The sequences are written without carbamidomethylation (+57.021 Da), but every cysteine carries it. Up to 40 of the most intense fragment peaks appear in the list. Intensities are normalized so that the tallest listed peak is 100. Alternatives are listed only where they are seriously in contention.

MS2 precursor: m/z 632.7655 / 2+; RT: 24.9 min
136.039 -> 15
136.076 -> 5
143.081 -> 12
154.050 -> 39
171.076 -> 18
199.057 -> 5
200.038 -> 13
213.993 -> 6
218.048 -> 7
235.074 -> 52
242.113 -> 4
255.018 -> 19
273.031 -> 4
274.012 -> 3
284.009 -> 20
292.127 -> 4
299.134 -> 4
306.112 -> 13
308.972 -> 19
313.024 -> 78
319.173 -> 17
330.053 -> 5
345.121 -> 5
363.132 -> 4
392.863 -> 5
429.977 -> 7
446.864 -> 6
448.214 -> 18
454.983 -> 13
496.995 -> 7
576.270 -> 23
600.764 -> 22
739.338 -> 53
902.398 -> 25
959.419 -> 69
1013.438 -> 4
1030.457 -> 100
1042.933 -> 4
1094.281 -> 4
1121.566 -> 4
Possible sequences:
* SM[+15.9949]AGYYQESGR - 99%
Modifications: oxidation on M2 | Molecular formula: C52H77N15O20S | Intensity explained: 60% | From protein: ATP-dependent DNA helicase Q5 (RECQL5, O94762) | Position in protein: 339-349 | Taxon: Homo sapiens | Precursor neutral mass: 1263.516 Da | Order not shown by the fragments: S1-M2, S9-R11
Interpreted peaks: 136.076 is imm Y, 171.076 is b2-CH4SO, 235.074 is b2, 242.113 is b3-CH4SO, 292.127 is int. YQ, 299.134 is b4-CH4SO, 306.112 is b3, 319.173 is y3, 345.121 is b4-H2O, 363.132 is b4, 448.214 is y4, 576.270 is y5, 600.764 is parent-CH4SO^2+, 739.338 is y6, 902.398 is y7, 959.419 is y8, 1013.438 is y9-NH3, 1030.457 is y9

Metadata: Sample species: Homo sapiens. The enzyme used for digestion was trypsin. MS/MS fragmentation: HCD.